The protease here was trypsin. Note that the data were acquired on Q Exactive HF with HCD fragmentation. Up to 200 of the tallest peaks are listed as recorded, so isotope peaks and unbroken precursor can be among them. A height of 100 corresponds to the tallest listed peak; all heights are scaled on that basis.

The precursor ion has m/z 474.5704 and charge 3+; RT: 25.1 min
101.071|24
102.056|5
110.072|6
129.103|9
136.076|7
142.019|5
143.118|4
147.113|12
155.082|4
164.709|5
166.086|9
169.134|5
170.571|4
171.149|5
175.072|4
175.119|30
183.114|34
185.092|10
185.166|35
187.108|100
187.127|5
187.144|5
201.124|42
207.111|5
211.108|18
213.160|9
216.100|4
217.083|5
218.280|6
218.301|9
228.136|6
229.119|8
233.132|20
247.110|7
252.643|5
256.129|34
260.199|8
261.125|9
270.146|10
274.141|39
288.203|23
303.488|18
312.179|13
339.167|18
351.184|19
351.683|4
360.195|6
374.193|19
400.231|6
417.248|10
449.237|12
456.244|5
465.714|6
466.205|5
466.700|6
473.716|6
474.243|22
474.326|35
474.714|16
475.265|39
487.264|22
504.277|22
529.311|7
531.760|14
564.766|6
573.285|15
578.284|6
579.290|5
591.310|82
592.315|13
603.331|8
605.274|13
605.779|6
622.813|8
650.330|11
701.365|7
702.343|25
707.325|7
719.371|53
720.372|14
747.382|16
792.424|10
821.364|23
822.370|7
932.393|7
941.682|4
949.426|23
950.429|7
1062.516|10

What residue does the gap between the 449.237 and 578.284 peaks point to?
The residue matching the gap of 129.047 is glutamate (E), residue mass 129.043.

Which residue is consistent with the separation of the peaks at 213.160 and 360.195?
Spacing 147.035 -> methionine (M) with oxidation, residue mass 147.035.

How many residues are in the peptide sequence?
11 amino acid residues.

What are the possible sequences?
IVM[+15.9949]IQNEEHHR
ID confidence: 99%
Other candidates: none

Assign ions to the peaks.
m/z 185.166: a2+
m/z 175.119: y1+
m/z 101.071: Q immonium
m/z 949.426: y7+
m/z 821.364: y6+
m/z 531.760: y8++
m/z 312.179: y2+
m/z 605.274: y9++
m/z 449.237: y3+
m/z 1062.516: y8+
m/z 213.160: b2+
m/z 932.393: y7-NH3+
m/z 822.370: y6+ M+1
m/z 707.325: y5+
m/z 950.429: y7+ M+1
m/z 360.195: b3+
m/z 110.072: H immonium
m/z 578.284: y4+
m/z 605.779: y9++ M+1
m/z 466.700: y7-NH3++
m/z 102.056: E immonium
m/z 466.205: y7-H2O++
Probable second peptide in the scan: EVQSSELR, 2+, precursor 474.24. Ions: b2+ 229.119, y2+ 288.203, y3+ 417.248, y4+ 504.277, y5+ 591.310, y6+ 719.371